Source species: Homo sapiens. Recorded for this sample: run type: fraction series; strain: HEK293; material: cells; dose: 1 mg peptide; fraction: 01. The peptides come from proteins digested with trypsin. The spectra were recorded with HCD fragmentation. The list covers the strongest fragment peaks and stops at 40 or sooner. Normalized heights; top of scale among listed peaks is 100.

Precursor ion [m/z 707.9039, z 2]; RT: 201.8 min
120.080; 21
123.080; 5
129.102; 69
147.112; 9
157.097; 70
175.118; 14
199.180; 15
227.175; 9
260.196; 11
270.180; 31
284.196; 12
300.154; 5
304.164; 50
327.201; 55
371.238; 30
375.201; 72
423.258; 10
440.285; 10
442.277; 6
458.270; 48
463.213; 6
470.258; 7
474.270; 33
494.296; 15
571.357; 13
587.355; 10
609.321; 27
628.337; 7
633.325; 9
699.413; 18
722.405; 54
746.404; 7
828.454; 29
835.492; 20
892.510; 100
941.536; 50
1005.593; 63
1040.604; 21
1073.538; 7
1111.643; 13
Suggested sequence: [Carbamyl]-LFAVLEQLSPVR
Conf.: very high
Calculated monoisotopic mass: 1413.7980 Da | Cleavages seen: 10 of 11 | Neutral mass: 1413.793 Da
Fragment annotation: 375.201 b3, 157.097 b1, 129.102 a1, 304.164 b2, 941.536 y8, 458.270 y4, 474.270 b4, 371.238 y3, 828.454 y7, 1040.604 y9, 120.080 imm(F), 699.413 y6, 175.118 y1, 571.357 y5, 1111.643 y10, 284.196 AVL internal, 587.355 b5, 470.258 VLEQ internal